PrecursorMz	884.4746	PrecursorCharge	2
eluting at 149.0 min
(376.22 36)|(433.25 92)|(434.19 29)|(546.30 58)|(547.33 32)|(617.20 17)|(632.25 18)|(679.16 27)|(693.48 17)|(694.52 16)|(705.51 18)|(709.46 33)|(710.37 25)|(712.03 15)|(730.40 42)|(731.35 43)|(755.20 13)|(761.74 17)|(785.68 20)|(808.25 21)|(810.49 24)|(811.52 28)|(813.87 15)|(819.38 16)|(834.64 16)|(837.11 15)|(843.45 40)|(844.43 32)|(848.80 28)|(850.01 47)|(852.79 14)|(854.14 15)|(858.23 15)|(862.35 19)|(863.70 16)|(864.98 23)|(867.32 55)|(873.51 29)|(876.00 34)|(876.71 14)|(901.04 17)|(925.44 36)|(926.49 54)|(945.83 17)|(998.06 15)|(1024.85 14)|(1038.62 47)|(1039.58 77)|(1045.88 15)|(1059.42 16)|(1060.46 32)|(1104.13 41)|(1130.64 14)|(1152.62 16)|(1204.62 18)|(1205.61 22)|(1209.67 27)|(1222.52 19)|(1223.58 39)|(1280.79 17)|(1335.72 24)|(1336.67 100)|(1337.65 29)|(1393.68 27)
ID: DMLEAGILDTYLGK[TMT6plex]
Est. probability: 99%
Mods: a TMT 6/10/11-plex tag on K14; Precursor mass error: +1.1 ppm; Share of listed intensity explained: 29%; Bond coverage: 8 of 13; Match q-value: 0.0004; Protein match: T-complex protein 1 subunit theta (CCT8, P50990); Species: Homo sapiens; Order not fixed by the main ion series: D1-G6
What each peak is: 376.22 is y1, 433.25 is y2, 434.19 is y2 M+1, 546.30 is y3, 617.20 is b6, 709.46 is y4, 730.40 is b7, 810.49 is y5, 843.45 is b8, 925.44 is y6, 1038.62 is y7, 1059.42 is b10, 1204.62 is b11-H2O, 1222.52 is b11, 1335.72 is b12

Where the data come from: This one is from Homo sapiens. Cleaved with trypsin. Instrument used: Orbitrap Fusion Lumos. Fragmentation used: CID. Expect fragment mass errors of up to 0.5 m/z.